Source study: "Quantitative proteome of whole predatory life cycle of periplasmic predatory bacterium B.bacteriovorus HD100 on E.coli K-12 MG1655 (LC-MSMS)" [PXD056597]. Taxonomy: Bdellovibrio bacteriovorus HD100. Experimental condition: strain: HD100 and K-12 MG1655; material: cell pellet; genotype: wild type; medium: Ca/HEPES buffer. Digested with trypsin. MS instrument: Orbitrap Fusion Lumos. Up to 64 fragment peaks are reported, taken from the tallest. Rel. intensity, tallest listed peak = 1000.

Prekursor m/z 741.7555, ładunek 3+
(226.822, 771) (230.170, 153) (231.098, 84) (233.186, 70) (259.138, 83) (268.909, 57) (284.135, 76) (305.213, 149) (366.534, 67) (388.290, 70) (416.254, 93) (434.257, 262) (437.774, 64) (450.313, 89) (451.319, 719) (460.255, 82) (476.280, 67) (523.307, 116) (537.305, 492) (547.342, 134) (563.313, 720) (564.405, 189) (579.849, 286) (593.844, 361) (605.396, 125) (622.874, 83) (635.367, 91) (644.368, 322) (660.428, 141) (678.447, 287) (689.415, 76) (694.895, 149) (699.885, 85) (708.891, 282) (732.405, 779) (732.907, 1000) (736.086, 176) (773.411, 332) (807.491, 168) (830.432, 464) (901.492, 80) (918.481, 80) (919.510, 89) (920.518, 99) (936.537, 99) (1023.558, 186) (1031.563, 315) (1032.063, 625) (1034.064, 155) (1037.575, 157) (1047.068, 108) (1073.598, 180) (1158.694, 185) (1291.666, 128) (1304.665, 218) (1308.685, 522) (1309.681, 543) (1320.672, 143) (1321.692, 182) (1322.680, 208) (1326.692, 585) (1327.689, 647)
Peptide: (+304.21)-RQIEANGITEENIK(+304.21), probability 0.99
Modifications: a TMTpro tag on the N-terminus and a TMTpro tag on K14; Theoretical neutral mass: 2222.2516 Da; Mass error: -3.1 ppm; Backbone bonds with an ion: 8 of 13; Source protein: Lon protease 2 (lon2, Q6MGP8); Precursor neutral mass: 2222.245 Da; Order not shown by the fragments: R1-E4, A5-G7
Interpreted peaks: 451.319 [y1], 537.305 [b7(2+)], 830.432 [b12(2+)], 593.844 [b8(2+)], 773.411 [b11(2+)], 644.368 [b9(2+)], 678.447 [y3], 708.891 [b10(2+)], 564.405 [y2], 1073.598 [b7], 736.086 [precursor-NH3(3+)], 807.491 [y4], 1037.575 [y6], 305.213 [intact tag], 920.518 [y5-NH3+i], 936.537 [y5], 416.254 [b4(2+)], 635.367 [b9-H2O(2+)], 919.510 [y5-NH3], 699.885 [b10-H2O(2+)], 460.255 [y5-NH3(2+)]